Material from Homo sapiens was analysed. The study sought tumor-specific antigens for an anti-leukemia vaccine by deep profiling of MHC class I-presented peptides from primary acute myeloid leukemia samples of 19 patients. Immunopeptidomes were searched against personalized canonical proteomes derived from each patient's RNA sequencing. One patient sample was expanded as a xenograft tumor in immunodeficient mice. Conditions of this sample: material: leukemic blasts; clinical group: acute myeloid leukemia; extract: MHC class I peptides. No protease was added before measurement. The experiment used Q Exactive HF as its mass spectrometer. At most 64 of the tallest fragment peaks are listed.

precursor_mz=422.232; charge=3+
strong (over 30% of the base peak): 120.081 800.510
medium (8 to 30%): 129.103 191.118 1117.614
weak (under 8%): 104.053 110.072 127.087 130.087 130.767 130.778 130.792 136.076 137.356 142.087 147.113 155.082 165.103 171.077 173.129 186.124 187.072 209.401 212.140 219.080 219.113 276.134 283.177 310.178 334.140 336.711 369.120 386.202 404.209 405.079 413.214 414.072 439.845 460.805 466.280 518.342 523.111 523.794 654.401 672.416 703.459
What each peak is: 147.11 [y1], 518.34 [y4], 703.46 [y6], 800.51 [y7], 466.28 [y8++], 523.79 [y9++], 1117.61 [y10], 219.11 [b2], 334.14 [b3], 129.10 [y1-H2O], 130.09 [y1-NH3], 191.12 [a2], 127.09 [internal-PG-CO], 155.08 [internal-PG], 186.12 [internal-GK], 187.07 [internal-AD], 283.18 [internal-PGK], 654.40 [internal-PGKSRK], 104.05 [imm M], 120.08 [imm F]
Likeliest peptide: FADMPGKSRKK - firm
PTMs: none
Chemical formula: C55H93N17O15S
Matched intensity: 81%
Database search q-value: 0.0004
Order not fixed by the main ion series: G6-K7, S8-K10